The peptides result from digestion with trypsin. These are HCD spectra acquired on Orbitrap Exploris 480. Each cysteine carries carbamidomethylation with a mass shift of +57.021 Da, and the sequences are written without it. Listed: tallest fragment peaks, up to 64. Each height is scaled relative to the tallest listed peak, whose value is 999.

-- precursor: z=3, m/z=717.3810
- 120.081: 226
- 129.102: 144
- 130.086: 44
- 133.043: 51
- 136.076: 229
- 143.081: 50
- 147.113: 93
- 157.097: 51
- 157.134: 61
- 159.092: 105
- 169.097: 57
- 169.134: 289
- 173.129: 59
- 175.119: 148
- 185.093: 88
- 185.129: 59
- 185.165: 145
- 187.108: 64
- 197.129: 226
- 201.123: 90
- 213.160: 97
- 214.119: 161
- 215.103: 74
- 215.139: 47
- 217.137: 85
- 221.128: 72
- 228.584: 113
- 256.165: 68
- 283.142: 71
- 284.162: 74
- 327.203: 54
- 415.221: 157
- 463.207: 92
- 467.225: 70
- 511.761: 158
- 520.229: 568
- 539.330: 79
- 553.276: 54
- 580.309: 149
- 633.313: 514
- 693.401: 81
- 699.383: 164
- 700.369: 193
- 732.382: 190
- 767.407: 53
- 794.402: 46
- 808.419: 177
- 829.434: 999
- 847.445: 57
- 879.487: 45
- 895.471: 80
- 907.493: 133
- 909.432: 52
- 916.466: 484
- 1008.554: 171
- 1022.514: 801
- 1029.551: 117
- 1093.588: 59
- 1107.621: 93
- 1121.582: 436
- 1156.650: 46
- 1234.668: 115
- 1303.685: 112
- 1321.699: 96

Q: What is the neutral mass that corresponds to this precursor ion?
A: It is 2149.121 Da, since (m/z − 1.00728) × 3 gives that value.

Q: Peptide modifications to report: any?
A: None.

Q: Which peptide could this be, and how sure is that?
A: ISEHLLDVDVLSPVLGGACR - 99%

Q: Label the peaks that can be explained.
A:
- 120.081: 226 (none)
- 129.102: 144 (none)
- 130.086: 44 (none)
- 133.043: 51 (Imm-C(cam))
- 136.076: 229 (none)
- 143.081: 50 (none)
- 147.113: 93 (none)
- 157.097: 51 (SP-CO internal)
- 157.134: 61 (none)
- 159.092: 105 (none)
- 169.097: 57 (none)
- 169.134: 289 (PV-CO internal)
- 173.129: 59 (a2)
- 175.119: 148 (y1)
- 185.093: 88 (SP internal)
- 185.129: 59 (none)
- 185.165: 145 (VL-CO internal)
- 187.108: 64 (DV-CO internal)
- 197.129: 226 (PV internal)
- 201.123: 90 (b2)
- 213.160: 97 (VL internal)
- 214.119: 161 (none)
- 215.103: 74 (DV internal)
- 215.139: 47 (none)
- 217.137: 85 (none)
- 221.128: 72 (none)
- 228.584: 113 (none)
- 256.165: 68 (none)
- 283.142: 71 (none)
- 284.162: 74 (SPV internal)
- 327.203: 54 (none)
- 415.221: 157 (y8^2)
- 463.207: 92 (y4)
- 467.225: 70 (b4)
- 511.761: 158 (b9^2)
- 520.229: 568 (y5)
- 539.330: 79 (none)
- 553.276: 54 (none)
- 580.309: 149 (b5)
- 633.313: 514 (y6)
- 693.401: 81 (none)
- 699.383: 164 (none)
- 700.369: 193 (none)
- 732.382: 190 (y7)
- 767.407: 53 (none)
- 794.402: 46 (none)
- 808.419: 177 (b7)
- 829.434: 999 (y8)
- 847.445: 57 (none)
- 879.487: 45 (a8)
- 895.471: 80 (none)
- 907.493: 133 (b8)
- 909.432: 52 (none)
- 916.466: 484 (y9)
- 1008.554: 171 (none)
- 1022.514: 801 (b9)
- 1029.551: 117 (y10)
- 1093.588: 59 (a10)
- 1107.621: 93 (none)
- 1121.582: 436 (b10)
- 1156.650: 46 (none)
- 1234.668: 115 (b11)
- 1303.685: 112 (b12-H2O)
- 1321.699: 96 (b12)
Probably co-isolated: AAALVLQTIWGYK (2+, m/z 717.41): 143.081 [b2], 147.113 [y1], 214.119 [b3], 327.203 [b4], 553.276 [y4], 767.407 [y6], 895.471 [y7], 1008.554 [y8], 1107.621 [y9]